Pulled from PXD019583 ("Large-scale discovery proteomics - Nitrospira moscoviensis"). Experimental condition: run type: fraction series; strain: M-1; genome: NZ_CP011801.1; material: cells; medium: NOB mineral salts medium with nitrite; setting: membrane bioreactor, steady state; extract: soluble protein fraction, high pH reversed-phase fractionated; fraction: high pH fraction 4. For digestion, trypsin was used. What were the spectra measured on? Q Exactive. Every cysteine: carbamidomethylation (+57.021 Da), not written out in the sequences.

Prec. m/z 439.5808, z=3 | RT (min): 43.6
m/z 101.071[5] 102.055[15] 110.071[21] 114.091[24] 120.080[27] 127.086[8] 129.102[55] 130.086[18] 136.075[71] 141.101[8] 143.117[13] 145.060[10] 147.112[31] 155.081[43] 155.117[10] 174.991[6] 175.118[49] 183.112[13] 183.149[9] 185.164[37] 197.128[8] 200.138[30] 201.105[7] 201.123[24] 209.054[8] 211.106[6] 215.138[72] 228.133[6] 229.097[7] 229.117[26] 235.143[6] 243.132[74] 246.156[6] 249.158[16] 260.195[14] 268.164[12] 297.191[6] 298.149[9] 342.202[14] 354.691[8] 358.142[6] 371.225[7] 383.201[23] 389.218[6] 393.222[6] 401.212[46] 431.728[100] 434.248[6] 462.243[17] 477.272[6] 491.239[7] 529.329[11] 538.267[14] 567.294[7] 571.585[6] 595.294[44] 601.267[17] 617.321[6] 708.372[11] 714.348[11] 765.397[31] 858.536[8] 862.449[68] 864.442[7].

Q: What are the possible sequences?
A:
- IEVIPGIGHPER - 99%

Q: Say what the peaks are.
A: {"102.06": "Imm-E", "110.07": "Imm-H", "127.09": "PG-CO internal", "155.08": "PG internal", "175.12": "y1", "201.12": "EV-CO internal", "211.11": "EV-H2O internal", "215.14": "a2", "228.13": "GIG internal", "229.12": "EV internal", "243.13": "b2", "268.16": "IPG internal", "298.15": "y5++", "342.20": "b3", "354.69": "y6++", "383.20": "y7++", "401.21": "y3", "431.73": "y8++", "462.24": "PGIGH internal", "538.27": "y4", "595.29": "y5", "708.37": "y6", "765.40": "y7", "862.45": "y8"}